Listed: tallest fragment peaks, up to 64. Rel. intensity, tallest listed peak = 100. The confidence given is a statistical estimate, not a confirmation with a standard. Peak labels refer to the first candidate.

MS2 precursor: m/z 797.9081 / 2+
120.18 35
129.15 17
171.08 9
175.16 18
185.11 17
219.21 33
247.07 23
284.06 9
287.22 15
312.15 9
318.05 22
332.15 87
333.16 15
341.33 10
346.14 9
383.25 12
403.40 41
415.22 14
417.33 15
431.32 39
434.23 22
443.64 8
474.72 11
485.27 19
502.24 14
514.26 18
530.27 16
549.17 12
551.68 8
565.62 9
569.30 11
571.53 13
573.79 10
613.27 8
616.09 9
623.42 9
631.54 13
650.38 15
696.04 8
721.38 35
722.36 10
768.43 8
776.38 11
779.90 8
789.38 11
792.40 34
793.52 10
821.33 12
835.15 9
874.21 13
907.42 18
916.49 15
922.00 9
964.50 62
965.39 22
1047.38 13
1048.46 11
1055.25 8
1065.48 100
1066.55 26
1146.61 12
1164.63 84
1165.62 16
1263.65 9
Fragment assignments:
175.16 y1 +R
333.16 y3 +AS
434.23 y4 +T
549.17 y5 +D
650.38 y6 +T
721.38 y7 +A
792.40 y8 +A
907.42 y9 +D
964.50 y10 +G
1065.48 y11 +T
1164.63 y12 +V
1263.65 y13 +V
185.11 b2 +LA
332.15 b3 +F
431.32 b4 +V
530.27 b5 +V
120.18 imm F
722.36 y7+i
793.52 y8+i
965.39 y10+i
1066.55 y11+i
1165.62 y12+i
Potential peptides: {"LAFVVTGDAATDTASR": 0.99}
Modified residues: none | Formula: C68H111N19O25 | Calculated mass: 1593.7999 Da | Precursor error: +1.1 ppm | Explained intensity: 56% | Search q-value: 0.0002 | Protein's organism: Methylorubrum extorquens | Order taken from the database: L1-A2, A14-S15

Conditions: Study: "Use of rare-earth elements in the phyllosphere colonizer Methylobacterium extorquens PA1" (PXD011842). Sampled organism(s): Methylorubrum extorquens PA1. Experimental condition: strain: PA1; material: bacterial cells. For digestion, trypsin was used. Instrument = Orbitrap Fusion; fragmentation = HCD. Fragments were measured at unit resolution, so match them within 0.5 m/z.